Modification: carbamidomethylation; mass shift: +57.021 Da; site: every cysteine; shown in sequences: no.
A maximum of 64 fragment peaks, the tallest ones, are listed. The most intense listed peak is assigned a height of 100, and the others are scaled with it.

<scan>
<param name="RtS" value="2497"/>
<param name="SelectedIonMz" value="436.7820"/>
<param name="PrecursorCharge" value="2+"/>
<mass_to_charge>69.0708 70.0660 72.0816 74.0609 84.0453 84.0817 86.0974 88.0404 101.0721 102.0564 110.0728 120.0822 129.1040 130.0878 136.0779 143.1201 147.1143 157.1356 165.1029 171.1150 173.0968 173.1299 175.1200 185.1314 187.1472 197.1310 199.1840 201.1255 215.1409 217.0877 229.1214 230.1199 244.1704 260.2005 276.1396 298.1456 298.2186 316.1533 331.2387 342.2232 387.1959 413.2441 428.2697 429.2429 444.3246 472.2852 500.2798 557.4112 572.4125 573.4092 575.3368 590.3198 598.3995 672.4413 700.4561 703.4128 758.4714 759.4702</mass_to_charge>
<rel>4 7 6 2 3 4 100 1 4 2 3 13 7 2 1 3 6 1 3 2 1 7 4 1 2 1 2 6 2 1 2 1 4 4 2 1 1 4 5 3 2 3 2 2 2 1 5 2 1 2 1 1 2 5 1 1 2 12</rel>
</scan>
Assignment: ISDIIAIK
Estimated confidence: high
Other possibilities: none
Mods: none
Chemical formula: C40H73N9O12
Monoisotopic mass: 871.5379 Da
Precursor error: +13.3 ppm
Backbone bonds with an ion: 7 of 7
Organism: Homo sapiens
Observed mass: 871.549 Da
Residues whose order the peaks leave open: none
Ion assignments: [(147.11, "y(1)"), (260.20, "y(2)"), (331.24, "y(3)"), (444.32, "y(4)"), (557.41, "y(5)"), (672.44, "y(6)"), (759.47, "y(7)"), (201.13, "b(2)"), (316.15, "b(3)"), (429.24, "b(4)"), (129.10, "y(1)-H2O"), (130.09, "y(1)-NH3"), (298.15, "b(3)-H2O"), (173.13, "a(2)"), (428.27, "prec-NH3 2+"), (157.14, "int. IA-CO"), (185.13, "int. IA"), (229.12, "int. DI"), (298.22, "int. IIA"), (413.24, "int. DIIA"), (84.08, "imm. K-NH3"), (86.10, "imm. L/I"), (88.04, "imm. D")]

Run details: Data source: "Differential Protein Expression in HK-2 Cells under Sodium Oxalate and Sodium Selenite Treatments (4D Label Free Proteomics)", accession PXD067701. Source species: Homo sapiens. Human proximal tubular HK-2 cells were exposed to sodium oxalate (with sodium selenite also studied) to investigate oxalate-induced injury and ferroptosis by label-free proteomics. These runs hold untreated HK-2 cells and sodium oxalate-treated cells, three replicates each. Recorded for this sample: strain: HK-2; material: cells. Cleavage enzyme: trypsin. Instrument and fragmentation method: Q Exactive, HCD.